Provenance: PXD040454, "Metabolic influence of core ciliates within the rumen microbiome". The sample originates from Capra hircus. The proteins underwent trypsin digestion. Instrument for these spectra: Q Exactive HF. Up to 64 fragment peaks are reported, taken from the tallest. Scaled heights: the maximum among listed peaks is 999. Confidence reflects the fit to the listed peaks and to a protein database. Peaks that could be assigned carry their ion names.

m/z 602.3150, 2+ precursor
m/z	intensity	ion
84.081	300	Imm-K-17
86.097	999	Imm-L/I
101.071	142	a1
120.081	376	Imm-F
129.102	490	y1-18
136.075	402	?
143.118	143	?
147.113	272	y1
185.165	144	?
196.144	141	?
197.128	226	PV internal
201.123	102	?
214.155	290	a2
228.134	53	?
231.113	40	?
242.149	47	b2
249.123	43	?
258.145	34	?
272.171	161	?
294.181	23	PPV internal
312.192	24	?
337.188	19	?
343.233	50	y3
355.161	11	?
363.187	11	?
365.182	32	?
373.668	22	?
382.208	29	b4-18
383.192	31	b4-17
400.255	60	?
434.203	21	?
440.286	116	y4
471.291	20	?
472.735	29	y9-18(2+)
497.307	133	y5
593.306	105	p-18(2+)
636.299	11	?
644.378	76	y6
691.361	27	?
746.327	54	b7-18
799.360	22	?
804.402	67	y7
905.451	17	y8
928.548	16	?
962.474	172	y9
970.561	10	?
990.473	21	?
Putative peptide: QIGTC(+57.02)FGPPVK (99%)
Modifications: carbamidomethylation on C5
Formula: C54H86N14O15S
Monoisotopic mass: 1202.6118 Da
Error: +3.0 ppm
Explained intensity: 72%
Bonds covered: 8 of 10
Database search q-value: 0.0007
Order not shown by the fragments: Q1-I2, P9-V10